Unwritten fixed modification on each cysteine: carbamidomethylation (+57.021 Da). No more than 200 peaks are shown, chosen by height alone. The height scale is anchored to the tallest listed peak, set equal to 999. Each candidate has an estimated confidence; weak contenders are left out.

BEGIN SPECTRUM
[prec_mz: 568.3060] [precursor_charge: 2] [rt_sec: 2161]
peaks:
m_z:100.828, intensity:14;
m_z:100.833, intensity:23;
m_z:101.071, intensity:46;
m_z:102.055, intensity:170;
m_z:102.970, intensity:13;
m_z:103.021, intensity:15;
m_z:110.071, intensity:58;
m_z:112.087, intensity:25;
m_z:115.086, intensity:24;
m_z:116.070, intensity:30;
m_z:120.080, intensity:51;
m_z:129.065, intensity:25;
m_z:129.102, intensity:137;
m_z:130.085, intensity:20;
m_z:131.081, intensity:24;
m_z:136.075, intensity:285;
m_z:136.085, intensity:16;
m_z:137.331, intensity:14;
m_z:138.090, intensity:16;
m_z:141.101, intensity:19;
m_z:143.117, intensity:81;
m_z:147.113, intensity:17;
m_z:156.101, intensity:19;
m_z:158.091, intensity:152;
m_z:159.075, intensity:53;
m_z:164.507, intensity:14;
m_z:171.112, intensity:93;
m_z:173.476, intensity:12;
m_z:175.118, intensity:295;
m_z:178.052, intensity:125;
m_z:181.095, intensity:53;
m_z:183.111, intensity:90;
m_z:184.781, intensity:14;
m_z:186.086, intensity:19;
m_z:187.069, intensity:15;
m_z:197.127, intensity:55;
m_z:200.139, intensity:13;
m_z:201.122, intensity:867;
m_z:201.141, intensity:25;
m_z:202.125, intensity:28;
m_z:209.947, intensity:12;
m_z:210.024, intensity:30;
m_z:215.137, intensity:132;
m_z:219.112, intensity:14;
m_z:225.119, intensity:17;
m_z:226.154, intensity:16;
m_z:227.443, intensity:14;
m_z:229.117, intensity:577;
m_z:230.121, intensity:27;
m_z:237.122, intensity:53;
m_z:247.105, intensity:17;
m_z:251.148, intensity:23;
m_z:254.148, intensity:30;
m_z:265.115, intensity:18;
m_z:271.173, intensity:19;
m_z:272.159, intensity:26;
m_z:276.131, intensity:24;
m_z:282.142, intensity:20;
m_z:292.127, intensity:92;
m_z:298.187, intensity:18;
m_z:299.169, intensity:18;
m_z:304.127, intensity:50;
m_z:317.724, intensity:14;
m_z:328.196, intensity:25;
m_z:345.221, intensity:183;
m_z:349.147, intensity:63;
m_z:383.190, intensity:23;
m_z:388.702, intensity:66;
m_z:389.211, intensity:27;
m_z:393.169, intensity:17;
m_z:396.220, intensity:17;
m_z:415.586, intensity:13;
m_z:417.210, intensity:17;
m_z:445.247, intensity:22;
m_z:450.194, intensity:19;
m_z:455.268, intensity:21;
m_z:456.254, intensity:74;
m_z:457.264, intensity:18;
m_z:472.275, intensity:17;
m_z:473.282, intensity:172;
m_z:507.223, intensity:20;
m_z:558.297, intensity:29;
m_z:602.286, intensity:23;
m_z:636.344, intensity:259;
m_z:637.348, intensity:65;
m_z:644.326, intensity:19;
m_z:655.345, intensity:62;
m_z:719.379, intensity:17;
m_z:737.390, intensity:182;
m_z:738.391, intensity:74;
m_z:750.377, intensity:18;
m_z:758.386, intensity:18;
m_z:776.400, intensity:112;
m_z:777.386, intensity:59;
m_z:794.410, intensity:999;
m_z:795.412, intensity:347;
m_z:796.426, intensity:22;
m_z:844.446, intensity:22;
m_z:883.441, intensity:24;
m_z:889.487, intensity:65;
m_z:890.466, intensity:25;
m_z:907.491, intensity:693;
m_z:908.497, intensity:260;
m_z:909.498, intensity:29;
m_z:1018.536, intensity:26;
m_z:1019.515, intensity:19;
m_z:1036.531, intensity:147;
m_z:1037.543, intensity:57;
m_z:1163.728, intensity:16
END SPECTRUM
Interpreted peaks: y(1)+ = 175.118; y(3)+ = 345.221; y(4)+ = 473.282; y(5)+ = 636.344; y(6)+ = 737.390; y(7)+ = 794.410; y(8)+ = 907.491; y(9)+ = 1036.531; b(2)+ = 229.117; y(1)-NH3+ = 158.091; y(2)-NH3+ = 271.173; y(3)-NH3+ = 328.196; y(4)-H2O+ = 455.268; y(4)-NH3+ = 456.254; y(6)-H2O+ = 719.379; y(7)-H2O+ = 776.400; y(7)-NH3+ = 777.386; y(7)-H2O++ = 388.702; y(8)-H2O+ = 889.487; y(8)-NH3+ = 890.466; y(8)-H2O++ = 445.247; y(9)-H2O+ = 1018.536; y(9)-NH3+ = 1019.515; a(2)+ = 201.122; GT-CO internal = 131.081; IG-CO internal = 143.117; GT internal = 159.075; IG internal = 171.112; QG internal = 186.086; TY-CO internal = 237.122; TY-H2O internal = 247.105; IGT-H2O internal = 254.148; TY internal = 265.115; IGT internal = 272.159; YQ internal = 292.127; QGL internal = 299.169; YQG internal = 349.147; GTYQ internal = 450.194; immonium Q = 101.071; immonium E = 102.055; immonium R-NH3 = 112.087; immonium Y = 136.075; a(2)+ M+1 = 202.125; b(2)+ M+1 = 230.121; y(5)+ M+1 = 637.348; y(6)+ M+1 = 738.391; y(7)+ M+1 = 795.412; y(8)+ M+1 = 908.497; y(8)+ M+2 = 909.498; y(9)+ M+1 = 1037.543
Candidate: VEIGTYQGLR
ID confidence: 99%
Error: -5.2 ppm; Share of listed intensity explained: 80%; Bonds covered: 8 of 9; Protein match: Small ribosomal subunit protein uS13 (rpsM, O86773); Protein positions: 82-91; Measured neutral mass: 1134.597 Da

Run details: Species of origin: Streptomyces coelicolor A3(2). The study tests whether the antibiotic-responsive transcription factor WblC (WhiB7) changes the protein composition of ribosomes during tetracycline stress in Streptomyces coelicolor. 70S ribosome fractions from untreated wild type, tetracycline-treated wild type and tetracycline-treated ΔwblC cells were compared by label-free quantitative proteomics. Sample conditions: strain: A3(2); material: 70S ribosome fraction; genotype: wild type; treatment: untreated. Enzyme used for proteolysis: trypsin. Which instrument and fragmentation? Q Exactive and HCD.